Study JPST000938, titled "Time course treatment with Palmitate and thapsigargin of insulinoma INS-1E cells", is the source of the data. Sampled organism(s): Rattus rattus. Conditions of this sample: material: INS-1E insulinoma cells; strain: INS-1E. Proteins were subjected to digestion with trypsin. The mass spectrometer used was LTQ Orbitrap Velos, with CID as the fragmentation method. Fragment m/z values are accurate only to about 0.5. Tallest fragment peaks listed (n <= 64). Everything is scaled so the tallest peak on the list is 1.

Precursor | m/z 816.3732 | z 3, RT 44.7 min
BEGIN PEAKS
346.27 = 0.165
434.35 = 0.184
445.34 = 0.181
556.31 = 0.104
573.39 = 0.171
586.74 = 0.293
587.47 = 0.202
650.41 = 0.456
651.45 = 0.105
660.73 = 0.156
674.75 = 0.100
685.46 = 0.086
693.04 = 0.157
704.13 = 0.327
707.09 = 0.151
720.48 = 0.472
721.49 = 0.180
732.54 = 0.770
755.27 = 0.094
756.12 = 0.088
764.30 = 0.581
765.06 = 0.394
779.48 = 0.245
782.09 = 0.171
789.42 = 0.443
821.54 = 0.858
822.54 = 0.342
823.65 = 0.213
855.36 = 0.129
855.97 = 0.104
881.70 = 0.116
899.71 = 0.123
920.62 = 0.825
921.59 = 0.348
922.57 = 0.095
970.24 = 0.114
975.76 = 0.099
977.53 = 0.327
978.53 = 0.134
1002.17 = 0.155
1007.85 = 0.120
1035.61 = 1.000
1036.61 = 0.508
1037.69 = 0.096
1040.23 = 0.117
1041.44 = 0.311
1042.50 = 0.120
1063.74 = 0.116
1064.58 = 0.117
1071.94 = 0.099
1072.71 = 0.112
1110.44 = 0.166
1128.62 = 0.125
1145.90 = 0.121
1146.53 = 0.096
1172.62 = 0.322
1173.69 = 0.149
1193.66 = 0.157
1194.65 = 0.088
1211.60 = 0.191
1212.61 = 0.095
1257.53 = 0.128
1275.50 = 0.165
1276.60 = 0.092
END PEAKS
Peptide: (itraq8)-ETDEM(ox)DSFHDVTFQVGNR
How sure: almost certain, 99%
Elemental formula: C96[13C]7H155N28[15N]O38S
Monoisotopic mass: 2446.1014 Da
Error: -1.5 ppm
Backbone bonds with an ion: 13 of 17
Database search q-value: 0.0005
Order taken from the database: T2-D3, M5-D6, G16-R18
Peaks accounted for:
BEGIN PEAKS
346.27 = 0.165 y3
434.35 = 0.184 b1
445.34 = 0.181 y4
556.31 = 0.104 y5-17
573.39 = 0.171 y5
586.74 = 0.293 y10^2
587.47 = 0.202 unassigned
650.41 = 0.456 b3
651.45 = 0.105 b3+i
660.73 = 0.156 y11^2
674.75 = 0.100 unassigned
685.46 = 0.086 unassigned
693.04 = 0.157 unassigned
704.13 = 0.327 y12^2
707.09 = 0.151 b9^2
720.48 = 0.472 y6
721.49 = 0.180 y6+i
732.54 = 0.770 unassigned
755.27 = 0.094 unassigned
756.12 = 0.088 unassigned
764.30 = 0.581 b10^2
765.06 = 0.394 unassigned
779.48 = 0.245 b4
782.09 = 0.171 unassigned
789.42 = 0.443 unassigned
821.54 = 0.858 y7
822.54 = 0.342 y7+i
823.65 = 0.213 unassigned
855.36 = 0.129 unassigned
855.97 = 0.104 unassigned
881.70 = 0.116 unassigned
899.71 = 0.123 y15^2
920.62 = 0.825 y8
921.59 = 0.348 y8+i
922.57 = 0.095 unassigned
970.24 = 0.114 unassigned
975.76 = 0.099 unassigned
977.53 = 0.327 unassigned
978.53 = 0.134 unassigned
1002.17 = 0.155 b14^2
1007.85 = 0.120 y17^2
1035.61 = 1.000 y9
1036.61 = 0.508 y9+i
1037.69 = 0.096 unassigned
1040.23 = 0.117 unassigned
1041.44 = 0.311 b6
1042.50 = 0.120 b6+i
1063.74 = 0.116 unassigned
1064.58 = 0.117 unassigned
1071.94 = 0.099 unassigned
1072.71 = 0.112 unassigned
1110.44 = 0.166 unassigned
1128.62 = 0.125 unassigned
1145.90 = 0.121 unassigned
1146.53 = 0.096 unassigned
1172.62 = 0.322 y10
1173.69 = 0.149 y10+i
1193.66 = 0.157 unassigned
1194.65 = 0.088 unassigned
1211.60 = 0.191 unassigned
1212.61 = 0.095 unassigned
1257.53 = 0.128 unassigned
1275.50 = 0.165 unassigned
1276.60 = 0.092 unassigned
END PEAKS